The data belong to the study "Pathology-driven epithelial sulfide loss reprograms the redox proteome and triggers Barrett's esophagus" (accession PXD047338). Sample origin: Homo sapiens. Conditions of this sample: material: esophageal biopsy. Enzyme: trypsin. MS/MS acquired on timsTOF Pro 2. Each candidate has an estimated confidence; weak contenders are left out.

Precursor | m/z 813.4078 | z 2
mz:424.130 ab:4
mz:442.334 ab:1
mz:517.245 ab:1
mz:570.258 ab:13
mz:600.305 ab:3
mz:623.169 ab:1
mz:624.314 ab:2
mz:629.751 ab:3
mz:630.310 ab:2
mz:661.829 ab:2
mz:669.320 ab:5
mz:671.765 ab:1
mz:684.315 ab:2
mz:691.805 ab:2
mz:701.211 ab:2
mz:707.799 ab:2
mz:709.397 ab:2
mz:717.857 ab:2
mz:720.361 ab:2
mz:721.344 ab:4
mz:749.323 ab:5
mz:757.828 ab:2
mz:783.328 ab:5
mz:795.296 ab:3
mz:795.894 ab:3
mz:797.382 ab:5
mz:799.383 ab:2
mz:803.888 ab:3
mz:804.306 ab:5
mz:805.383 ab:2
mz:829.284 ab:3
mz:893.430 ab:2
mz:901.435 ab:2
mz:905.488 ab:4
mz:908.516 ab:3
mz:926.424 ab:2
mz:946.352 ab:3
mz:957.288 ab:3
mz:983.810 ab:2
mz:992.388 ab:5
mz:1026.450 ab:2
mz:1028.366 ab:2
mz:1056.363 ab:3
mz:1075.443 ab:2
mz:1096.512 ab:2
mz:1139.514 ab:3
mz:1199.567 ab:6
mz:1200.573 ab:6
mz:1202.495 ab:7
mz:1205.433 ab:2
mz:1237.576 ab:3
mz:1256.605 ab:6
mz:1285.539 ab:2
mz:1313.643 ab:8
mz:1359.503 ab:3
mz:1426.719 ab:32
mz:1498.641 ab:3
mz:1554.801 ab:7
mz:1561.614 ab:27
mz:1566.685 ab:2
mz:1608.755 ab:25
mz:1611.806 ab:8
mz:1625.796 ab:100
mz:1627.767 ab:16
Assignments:
y_12^2: 600.305
b_14^2: 669.320
y_7: 721.344
b_10: 905.488
y_12: 1199.567
y_12+i: 1200.573
y_13: 1256.605
y_14: 1313.643
y_15: 1426.719
y_16: 1554.801
Possible sequences:
1. AQLGGPE(-h2o)AAKSDETAAK	0.25